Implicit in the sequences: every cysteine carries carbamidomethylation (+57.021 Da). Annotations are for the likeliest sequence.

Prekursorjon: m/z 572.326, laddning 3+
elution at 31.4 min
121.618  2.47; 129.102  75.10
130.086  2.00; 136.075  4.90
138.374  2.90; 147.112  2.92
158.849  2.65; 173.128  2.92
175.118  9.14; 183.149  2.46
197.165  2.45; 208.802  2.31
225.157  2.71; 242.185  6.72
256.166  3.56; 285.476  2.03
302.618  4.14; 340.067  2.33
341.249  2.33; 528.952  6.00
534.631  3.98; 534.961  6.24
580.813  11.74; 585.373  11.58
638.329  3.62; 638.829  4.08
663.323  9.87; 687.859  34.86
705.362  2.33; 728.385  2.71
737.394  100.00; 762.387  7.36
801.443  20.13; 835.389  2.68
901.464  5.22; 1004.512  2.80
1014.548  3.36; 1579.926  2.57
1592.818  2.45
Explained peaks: 175.118 is y1 | 663.323 is y5 | 762.387 is y6 | 1004.512 is y8 | 580.813 is y9 2+ | 638.329 is y10 2+ | 687.859 is y11 2+ | 737.394 is y12 2+ | 801.443 is y13 2+ | 534.631 is y13 3+ | 242.185 is b2 | 341.249 is b3 | 728.385 is y12-H2O 2+ | 225.157 is b2-NH3 | 534.961 is y13 3+ isotope | 638.829 is y10 2+ isotope
Peptide call: LKVVDREIVSQCIR
Assignment confidence: high, 99%
Alternatives: none close
Modifications: only the fixed ones
Theoretical neutral mass: 1713.9560 Da
Bonds covered: 9 of 13
Precursor neutral mass: 1713.956 Da
Order not shown by the fragments: E7-I8, S10-I13

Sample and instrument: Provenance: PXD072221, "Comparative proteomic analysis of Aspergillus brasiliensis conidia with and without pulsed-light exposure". Sample: Aspergillus brasiliensis CBS 101740. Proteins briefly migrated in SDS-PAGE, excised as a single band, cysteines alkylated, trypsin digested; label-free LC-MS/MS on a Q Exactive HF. The sample: strain: CBS 101740; material: conidia; treatment: untreated control; dose: 0 J/cm2. enzyme=trypsin. Instrument: Q Exactive HF.